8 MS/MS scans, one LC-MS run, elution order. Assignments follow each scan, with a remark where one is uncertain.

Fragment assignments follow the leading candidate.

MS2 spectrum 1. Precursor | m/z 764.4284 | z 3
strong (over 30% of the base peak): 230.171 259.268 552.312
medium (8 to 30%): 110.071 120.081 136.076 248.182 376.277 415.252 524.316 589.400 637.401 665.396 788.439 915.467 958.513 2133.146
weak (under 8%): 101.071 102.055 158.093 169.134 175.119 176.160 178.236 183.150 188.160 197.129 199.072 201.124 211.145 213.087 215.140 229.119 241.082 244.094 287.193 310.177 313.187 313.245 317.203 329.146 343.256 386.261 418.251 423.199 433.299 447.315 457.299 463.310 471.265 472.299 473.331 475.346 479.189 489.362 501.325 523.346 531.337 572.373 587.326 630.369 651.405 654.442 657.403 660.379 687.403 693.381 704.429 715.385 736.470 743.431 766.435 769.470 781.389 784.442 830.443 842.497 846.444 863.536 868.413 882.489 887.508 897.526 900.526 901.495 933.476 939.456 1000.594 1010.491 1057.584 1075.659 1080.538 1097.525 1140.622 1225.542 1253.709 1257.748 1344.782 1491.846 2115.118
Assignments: 175.12 y1 +R, 589.40 y3 +GK(tmt), 704.43 y4 +D, 317.20 b1 +(tmt)-S, 418.25 b2 +T, 531.34 b3 +I, 660.38 b4 +E, 788.44 b5 +Q, 887.51 b6 +V, 1000.59 b7 +L, 158.09 y1-NH3, 572.37 y3-NH3, 687.40 y4-NH3, 693.38 y10-H2O++, 101.07 Imm-Q, 102.06 Imm-E, 230.17 tag ion
Possible sequences:
1. (tmt)-STIEQVLEETNIDGK(tmt)R selected as M+1 (prob. 90%)
Molecular formula: C92[13C]8H170N24[15N]2O34 | Calculated monoisotopic mass: 2289.2582 Da | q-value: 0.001 | From protein: Ribosomal RNA small subunit methyltransferase A (rsmA, P37468) | Protein positions: 255-270

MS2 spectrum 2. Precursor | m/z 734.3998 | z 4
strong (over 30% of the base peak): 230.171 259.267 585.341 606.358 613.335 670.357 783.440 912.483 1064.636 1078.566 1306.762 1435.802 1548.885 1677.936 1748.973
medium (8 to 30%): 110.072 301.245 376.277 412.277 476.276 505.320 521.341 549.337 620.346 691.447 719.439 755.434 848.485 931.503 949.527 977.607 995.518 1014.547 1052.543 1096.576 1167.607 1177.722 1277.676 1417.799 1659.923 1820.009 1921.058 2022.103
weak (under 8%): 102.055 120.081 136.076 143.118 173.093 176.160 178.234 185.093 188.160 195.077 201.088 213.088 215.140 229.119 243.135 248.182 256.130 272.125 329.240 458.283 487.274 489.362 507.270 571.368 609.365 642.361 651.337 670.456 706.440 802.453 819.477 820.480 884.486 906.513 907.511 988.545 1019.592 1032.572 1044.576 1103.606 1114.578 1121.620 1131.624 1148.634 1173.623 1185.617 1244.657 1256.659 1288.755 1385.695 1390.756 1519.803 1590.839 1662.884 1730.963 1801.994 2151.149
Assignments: 376.28 y1 +K(tmt), 505.32 y2 +E, 620.35 y3 +D, 977.61 y4 +K(tmt), 1064.64 y5 +S, 1177.72 y6 +L, 1306.76 y7 +E, 1435.80 y8 +E, 1548.89 y9 +L, 1677.94 y10 +E, 1748.97 y11 +A, 1820.01 y12 +A, 1921.06 y13 +T, 2022.10 y14 +T, 2151.15 y15 +E, 329.24 b1 +(tmt)-V, 476.28 b2 +M(ox), 613.34 b3 +H, 670.36 b4 +G, 783.44 b5 +L, 912.48 b6 +E, 507.27 b7++ +T, 1114.58 b8 +T, 1185.62 b9 +A, 1256.66 b10 +A, 1385.70 b11 +E, 1288.76 y7-H2O, 1417.80 y8-H2O, 1659.92 y10-H2O, 1730.96 y11-H2O, 1801.99 y12-H2O, 412.28 b2-CH4SO, 549.34 b3-CH4SO, 606.36 b4-CH4SO, 719.44 b5-CH4SO, 848.49 b6-CH4SO, 949.53 b7-CH4SO, 995.52 b7-H2O, 1096.58 b8-H2O, 1121.62 b9-CH4SO, 1167.61 b9-H2O, 301.25 a1, 585.34 a3, 642.36 a4, 884.49 a6, 173.09 internal-TA, 201.09 internal-AE, 215.14 internal-LE-CO, 243.14 internal-LE, 272.13 internal-AAE, 102.06 Imm-E, 110.07 Imm-H, 230.17 tag ion
Possible sequences:
1. (tmt)-VM(ox)HGLETTAAELEELSK(tmt)DEK(tmt) selected as M+1 (prob. 99%)
Molecular formula: C118[13C]12H216N27[15N]3O43S | Calculated monoisotopic mass: 2932.5672 Da | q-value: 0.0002 | From protein: Bis(5'-nucleosyl)-tetraphosphatase PrpE [asymmetrical] (prpE, O31614) | Protein positions: 91-110

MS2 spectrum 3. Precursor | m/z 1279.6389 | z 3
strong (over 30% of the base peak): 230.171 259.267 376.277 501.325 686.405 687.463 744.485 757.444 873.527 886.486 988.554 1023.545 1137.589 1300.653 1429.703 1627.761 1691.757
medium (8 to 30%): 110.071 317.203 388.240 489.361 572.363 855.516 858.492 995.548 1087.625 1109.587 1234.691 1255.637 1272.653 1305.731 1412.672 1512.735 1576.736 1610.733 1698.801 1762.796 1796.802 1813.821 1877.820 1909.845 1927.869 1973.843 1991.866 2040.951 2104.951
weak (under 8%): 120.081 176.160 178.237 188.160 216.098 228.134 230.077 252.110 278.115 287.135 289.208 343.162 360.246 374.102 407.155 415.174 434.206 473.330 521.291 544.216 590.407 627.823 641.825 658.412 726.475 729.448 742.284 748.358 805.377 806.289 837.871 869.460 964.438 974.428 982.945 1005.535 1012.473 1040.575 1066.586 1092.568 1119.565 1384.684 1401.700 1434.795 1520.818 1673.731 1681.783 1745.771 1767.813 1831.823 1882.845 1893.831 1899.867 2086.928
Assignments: 376.28 y1 +K(tmt), 489.36 y2 +L, 590.41 y3 +T, 687.46 y4 +P, 744.49 y5 +G, 873.53 y6 +E, 988.55 y7 +D, 1087.63 y8 +V, 1234.69 y9 +F, 1305.73 y10 +A, 1520.82 y12 +SQ, 317.20 b1 +(tmt)-S, 388.24 b2 +A, 501.33 b3 +I, 572.36 b4 +A, 686.41 b5 +N, 757.44 b6 +A, 886.49 b7 +E, 1023.55 b8 +H, 1137.59 b9 +N, 1300.65 b10 +Y, 1429.70 b11 +E, 1576.74 b12 +M(ox), 1691.76 b13 +D, 1762.80 b14 +A, 1877.82 b15 +N(deam), 1991.87 b16 +N, 2104.95 b17 +L, 726.48 y5-H2O, 855.52 y6-H2O, 869.46 b7-NH3, 1005.54 b8-H2O, 641.83 b10-H2O++, 1412.67 b11-NH3, 1512.74 b12-CH4SO, 1627.76 b13-CH4SO, 837.87 b13-NH3++, 1698.80 b14-CH4SO, 1745.77 b14-NH3, 1813.82 b15-CH4SO, 1927.87 b16-CH4SO, 1973.84 b16-H2O, 2040.95 b17-CH4SO, 2086.93 b17-H2O, 289.21 a1, 360.25 a2, 473.33 a3, 658.41 a5, 729.45 a6, 858.49 a7, 995.55 a8, 1109.59 a9, 1272.65 a10, 1401.70 a11, 216.10 internal-SQ, 228.13 internal-NL, 230.08 internal-N(deam)N, 252.11 internal-HN, 278.12 internal-NY, 287.14 internal-SQA, 343.16 internal-N(deam)NL, 407.16 internal-NYE, 415.17 internal-HNY, 434.21 internal-SQAF, 544.22 internal-EHNY, 110.07 Imm-H, 120.08 Imm-F, 230.17 tag ion
Possible sequences:
1. (tmt)-SAIANAEHNYEM(ox)DAN(deam)NLVISQAFVDEGPTLK(tmt) (prob. 75%)
2. (tmt)-SAIANAEHNYEM(ox)DANN(deam)LVISQAFVDEGPTLK(tmt) (prob. 15%)
From protein: Large ribosomal subunit protein uL22 (rplV, P42060) | Protein positions: 53-83

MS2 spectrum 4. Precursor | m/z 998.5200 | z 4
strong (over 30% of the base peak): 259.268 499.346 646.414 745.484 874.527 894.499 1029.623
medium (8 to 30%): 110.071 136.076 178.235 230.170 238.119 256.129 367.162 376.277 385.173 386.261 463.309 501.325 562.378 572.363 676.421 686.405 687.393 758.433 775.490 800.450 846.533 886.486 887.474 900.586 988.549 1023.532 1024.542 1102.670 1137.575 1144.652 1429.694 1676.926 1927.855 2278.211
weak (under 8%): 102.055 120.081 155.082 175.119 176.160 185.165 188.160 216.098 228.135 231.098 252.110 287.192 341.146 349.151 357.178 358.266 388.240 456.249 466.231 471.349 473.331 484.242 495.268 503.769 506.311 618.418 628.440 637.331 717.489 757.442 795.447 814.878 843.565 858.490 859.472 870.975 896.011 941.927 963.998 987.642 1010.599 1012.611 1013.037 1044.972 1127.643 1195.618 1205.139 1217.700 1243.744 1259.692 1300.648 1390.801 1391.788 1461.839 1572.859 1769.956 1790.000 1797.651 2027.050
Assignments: 376.28 y1 +K(tmt), 463.31 y2 +S, 562.38 y3 +V, 676.42 y4 +N, 775.49 y5 +V, 987.64 y7 +LV, 1102.67 y8 +D, 1217.70 y9 +N(deam), 1013.04 y16++, 287.19 b1 +(tmt)-G, 386.26 b2 +V, 499.35 b3 +I, 646.41 b4 +F, 745.48 b5 +V, 874.53 b6 +E, 2278.21 y19-CH4SO, 1010.60 b8-H2O, 358.27 a2, 471.35 a3, 618.42 a4, 717.49 a5, 846.53 a6, 238.12 internal-PGT-H2O, 256.13 internal-PGT, 385.17 internal-EPGT, 484.24 internal-PGTEV, 102.06 Imm-E, 110.07 Imm-H, 120.08 Imm-F, 136.08 Imm-Y, 230.17 tag ion
Possible sequences:
1. (tmt)-GVIFVEPGTEVYEGM(ox)IVGEHNRDN(deam)DLVVNVSK(tmt) (prob. 85%)
Molecular formula: C170[13C]8H282N42[15N]2O57S | Calculated monoisotopic mass: 3990.0450 Da | Error: +1.5 ppm | From protein: Large ribosomal subunit assembly factor BipA (bipA, O07631) | Protein positions: 510-541

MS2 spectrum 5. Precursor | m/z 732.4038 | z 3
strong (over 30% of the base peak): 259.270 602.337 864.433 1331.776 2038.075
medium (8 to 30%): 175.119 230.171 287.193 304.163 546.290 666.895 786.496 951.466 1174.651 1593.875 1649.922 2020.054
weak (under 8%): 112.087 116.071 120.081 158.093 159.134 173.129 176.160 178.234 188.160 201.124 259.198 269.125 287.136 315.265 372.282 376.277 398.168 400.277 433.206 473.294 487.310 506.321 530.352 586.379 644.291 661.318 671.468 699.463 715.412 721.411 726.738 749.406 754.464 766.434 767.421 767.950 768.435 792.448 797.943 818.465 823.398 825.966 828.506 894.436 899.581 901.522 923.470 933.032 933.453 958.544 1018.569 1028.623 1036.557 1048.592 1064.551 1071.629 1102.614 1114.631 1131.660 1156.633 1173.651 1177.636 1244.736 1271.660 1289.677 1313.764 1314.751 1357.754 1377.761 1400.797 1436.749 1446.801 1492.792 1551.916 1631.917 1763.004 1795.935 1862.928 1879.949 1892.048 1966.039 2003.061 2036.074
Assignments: 175.12 y1 +R, 304.16 y2 +E, 433.21 y3 +E, 546.29 y4 +I, 661.32 y5 +D, 1018.57 y6 +K(tmt), 1131.66 y7 +L, 1244.74 y8 +I, 1331.78 y9 +S, 1446.80 y10 +N(deam), 1593.88 y11 +F, 1795.94 y13 +SD, 287.19 b1 +(tmt)-G, 400.28 b2 +I, 487.31 b3 +S, 602.34 b4 +D, 749.41 b5 +F, 864.43 b6 +N(deam), 951.47 b7 +S, 1064.55 b8 +I, 1177.64 b9 +L, 767.95 b10++ +K(tmt), 1649.92 b11 +D, 1763.00 b12 +I, 1892.05 b13 +E, 158.09 y1-NH3, 287.14 y2-NH3, 644.29 y5-NH3, 1114.63 y7-NH3, 1313.76 y9-H2O, 1314.75 y9-NH3, 933.45 b7-H2O, 1631.92 b11-H2O, 259.20 a1, 372.28 a2, 721.41 a5, 923.47 a7, 1036.56 a8, 726.74 precursor-NH3+++, 173.13 internal-IS-CO, 201.12 internal-IS, 473.29 internal-K(tmt)D, 586.38 internal-LK(tmt)D, 671.47 internal-SILK(tmt), 699.46 internal-ILK(tmt)D, 112.09 Imm-R-NH3, 120.08 Imm-F, 230.17 tag ion
Possible sequences:
1. (tmt)-GISDFN(deam)SILK(tmt)DIEER (prob. 99%)
Molecular formula: C91[13C]8H161N21[15N]2O32 | Calculated monoisotopic mass: 2194.1887 Da | Error: +0.4 ppm | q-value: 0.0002 | From protein: Enoyl-[acyl-carrier-protein] reductase [NADH] FabI (fabI, P54616) | Protein positions: 201-215

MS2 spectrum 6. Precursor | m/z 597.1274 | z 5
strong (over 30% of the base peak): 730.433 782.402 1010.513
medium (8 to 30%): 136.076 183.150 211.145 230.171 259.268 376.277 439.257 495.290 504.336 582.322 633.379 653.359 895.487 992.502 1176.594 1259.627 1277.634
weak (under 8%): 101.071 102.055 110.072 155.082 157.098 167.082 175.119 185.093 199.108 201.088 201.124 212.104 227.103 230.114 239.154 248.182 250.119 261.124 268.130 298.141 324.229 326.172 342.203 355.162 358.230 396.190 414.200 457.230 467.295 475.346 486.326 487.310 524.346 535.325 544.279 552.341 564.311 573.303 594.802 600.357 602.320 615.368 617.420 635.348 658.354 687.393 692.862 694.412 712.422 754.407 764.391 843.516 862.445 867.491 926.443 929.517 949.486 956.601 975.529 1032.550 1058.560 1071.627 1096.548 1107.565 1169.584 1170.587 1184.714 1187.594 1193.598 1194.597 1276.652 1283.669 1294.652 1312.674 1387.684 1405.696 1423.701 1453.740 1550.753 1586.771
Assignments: 376.28 y1 +K(tmt), 504.34 y2 +Q, 633.38 y3 +E, 730.43 y4 +P, 843.52 y5 +L, 956.60 y6 +L, 1071.63 y7 +D, 1184.71 y8 +I, 358.23 b2 +(tmt)-GA, 495.29 b3 +H, 582.32 b4 +S, 653.36 b5 +A, 782.40 b6 +E, 895.49 b7 +I, 1010.51 b8 +D, 1107.57 b9 +P, 1194.60 b10 +S, 1423.70 b12 +TQ, 1586.77 b13 +Y, 486.33 y2-H2O, 487.31 y2-NH3, 615.37 y3-H2O, 712.42 y4-H2O, 564.31 b4-H2O, 635.35 b5-H2O, 764.39 b6-H2O, 992.50 b8-H2O, 1176.59 b10-H2O, 1277.63 b11-H2O, 1405.70 b12-H2O, 1294.65 b22-NH3++, 467.30 a3, 754.41 a6, 867.49 a7, 157.10 internal-PS-CO, 167.08 internal-PS-H2O, 183.15 internal-PI-CO, 185.09 internal-PS, 199.11 internal-PE-CO, 201.09 internal-AE, 211.15 internal-PI, 212.10 internal-TQ-H2O, 227.10 internal-PE, 230.11 internal-TQ, 261.12 internal-YP, 324.23 internal-PII, 326.17 internal-IDP, 342.20 internal-IID, 355.16 internal-PEQ, 414.20 internal-PSTQ, 439.26 internal-PIID, 552.34 internal-PIIDL, 101.07 Imm-Q, 102.06 Imm-E, 110.07 Imm-H, 136.08 Imm-Y, 230.17 tag ion
Possible sequences:
1. (tmt)-GAHSAEIDPSTQYPIIDLLPEQK(tmt) selected as M+1 (prob. 99%)
Molecular formula: C128[13C]8H216N30[15N]2O42 | Calculated monoisotopic mass: 2979.5959 Da | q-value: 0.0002 | From protein: CTP synthase (pyrG, P13242) | Protein positions: 400-422

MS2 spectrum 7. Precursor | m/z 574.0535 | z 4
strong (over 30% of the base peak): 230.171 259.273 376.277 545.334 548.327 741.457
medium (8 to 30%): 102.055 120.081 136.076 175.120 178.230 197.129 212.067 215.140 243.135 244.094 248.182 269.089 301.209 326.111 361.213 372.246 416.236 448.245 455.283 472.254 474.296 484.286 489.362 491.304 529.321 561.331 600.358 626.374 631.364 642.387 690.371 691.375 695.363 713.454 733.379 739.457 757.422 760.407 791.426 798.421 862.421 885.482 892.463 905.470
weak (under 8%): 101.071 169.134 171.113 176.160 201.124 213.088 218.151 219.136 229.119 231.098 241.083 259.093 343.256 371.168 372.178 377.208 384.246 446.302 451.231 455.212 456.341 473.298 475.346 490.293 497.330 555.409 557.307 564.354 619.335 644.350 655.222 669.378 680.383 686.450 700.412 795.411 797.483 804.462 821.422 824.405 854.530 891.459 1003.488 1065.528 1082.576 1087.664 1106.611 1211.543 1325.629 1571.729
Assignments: 376.28 y1 +K(tmt), 491.30 y2 +D, 548.33 y3 +G, 695.36 y4 +M(ox), 824.41 y5 +E, 361.21 b1 +(tmt)-M, 474.30 b2 +I, 545.33 b3 +A, 642.39 b4 +P, 741.46 b5 +V, 473.30 y2-H2O, 631.36 y4-CH4SO, 760.41 y5-CH4SO, 1003.49 y7-CH4SO, 446.30 a2, 372.18 internal-LEE, 101.07 Imm-Q, 102.06 Imm-E, 230.17 tag ion
Possible sequences:
1. (tmt)-MIAPVLEELDQEM(ox)GDK(tmt) selected as M+1 (prob. 99%)
Molecular formula: C93[13C]8H168N20[15N]2O33S2 | Calculated monoisotopic mass: 2291.1795 Da | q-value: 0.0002 | From protein: Thioredoxin (trxA, P14949) | Protein positions: 34-49

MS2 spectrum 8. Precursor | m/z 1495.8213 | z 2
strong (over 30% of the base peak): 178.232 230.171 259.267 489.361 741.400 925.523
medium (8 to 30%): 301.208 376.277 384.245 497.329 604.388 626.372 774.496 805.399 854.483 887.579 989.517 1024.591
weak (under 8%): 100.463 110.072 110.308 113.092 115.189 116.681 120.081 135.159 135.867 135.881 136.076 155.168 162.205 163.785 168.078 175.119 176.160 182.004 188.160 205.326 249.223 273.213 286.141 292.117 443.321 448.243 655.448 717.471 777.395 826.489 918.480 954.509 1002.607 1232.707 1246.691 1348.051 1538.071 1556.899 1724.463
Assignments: 376.28 y1 +K(tmt), 489.36 y2 +L, 604.39 y3 +D, 717.47 y4 +L, 774.50 y5 +G, 887.58 y6 +L, 1002.61 y7 +D, 1232.71 y9 +TE, 301.21 b1 +(tmt)-A, 448.24 b2 +M(ox), 805.40 b5 +LED, 918.48 b6 +I, 989.52 b7 +A, 384.25 b2-CH4SO, 497.33 b3-CH4SO, 626.37 b4-CH4SO, 741.40 b5-CH4SO, 854.48 b6-CH4SO, 925.52 b7-CH4SO, 1024.59 b8-CH4SO, 273.21 a1, 286.14 internal-GEV, 230.17 tag ion
Possible sequences:
1. (tmt)-AM(ox)LEDIAVLTGGEVITEDLGLDLK(tmt) selected as M+1 (prob. 99%)
Molecular formula: C126[13C]8H227N27[15N]2O44S | Calculated monoisotopic mass: 2988.6347 Da | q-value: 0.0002 | From protein: Chaperonin GroEL (groEL, P28598) | Protein positions: 285-308

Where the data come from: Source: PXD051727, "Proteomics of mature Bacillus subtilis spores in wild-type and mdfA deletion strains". Sample from Bacillus subtilis PY79. The study asks how metabolic differentiation during sporulation, which depends on the mdfA (yjbA) gene, affects the proteome of mature Bacillus subtilis spores. Wild-type and mdfA deletion spores were labelled with two TMT10plex tags (129C and 130N), combined, and split into eight high-pH reversed-phase fractions. Sample conditions: strain: PY79; material: mature spores; extract: high pH reversed-phase peptide fraction; fraction: 3. For digestion, trypsin was used. Note that the instrument was Orbitrap Fusion.